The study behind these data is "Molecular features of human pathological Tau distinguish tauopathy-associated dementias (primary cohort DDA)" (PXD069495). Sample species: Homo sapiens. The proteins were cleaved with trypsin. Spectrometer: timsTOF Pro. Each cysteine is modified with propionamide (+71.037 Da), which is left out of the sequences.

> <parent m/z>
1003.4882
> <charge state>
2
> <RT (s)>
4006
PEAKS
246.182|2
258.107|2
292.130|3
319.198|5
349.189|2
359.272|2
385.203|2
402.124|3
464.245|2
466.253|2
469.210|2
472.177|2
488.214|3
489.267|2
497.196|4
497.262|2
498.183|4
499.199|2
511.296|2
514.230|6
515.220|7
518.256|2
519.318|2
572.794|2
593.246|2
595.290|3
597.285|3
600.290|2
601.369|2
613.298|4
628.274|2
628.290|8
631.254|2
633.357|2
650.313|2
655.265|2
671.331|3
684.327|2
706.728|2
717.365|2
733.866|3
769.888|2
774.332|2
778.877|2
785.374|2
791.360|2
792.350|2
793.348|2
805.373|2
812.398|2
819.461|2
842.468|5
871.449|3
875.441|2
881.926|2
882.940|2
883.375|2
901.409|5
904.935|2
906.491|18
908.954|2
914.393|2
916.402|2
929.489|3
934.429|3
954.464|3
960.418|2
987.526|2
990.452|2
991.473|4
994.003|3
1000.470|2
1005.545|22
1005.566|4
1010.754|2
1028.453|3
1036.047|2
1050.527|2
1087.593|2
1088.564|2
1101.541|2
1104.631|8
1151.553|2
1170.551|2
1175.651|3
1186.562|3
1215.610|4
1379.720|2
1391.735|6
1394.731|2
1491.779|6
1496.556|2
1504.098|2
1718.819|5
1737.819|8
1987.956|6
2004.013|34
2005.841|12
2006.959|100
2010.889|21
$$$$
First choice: DGDNIIYQASSPDEAALVK
Probability correct: 0.90
Modifications: none
Monoisotopic mass: 2004.9640 Da
Error: -1.1 ppm
Matched intensity: 13%
Bond coverage: 9 of 18
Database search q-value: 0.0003
Protein: Phospholipid-transporting ATPase IB (ATP8A2, Q9NTI2)
Taxon: Homo sapiens
Residues the ladder does not order: D1-N4, Q8-A9, P12-A16, V18-K19
Peak identities: y2 = 246.182, y3 = 359.272, b4 = 402.124, b5-H2O = 497.196, b5-NH3 = 498.183, b5 = 515.220, b6 = 628.290, b7-NH3 = 774.332, b7 = 791.360, y8 = 842.468, b8-H2O = 901.409, y17-NH3^2+ = 908.954, y9 = 929.489, b9 = 990.452, y12 = 1215.610, y14 = 1491.779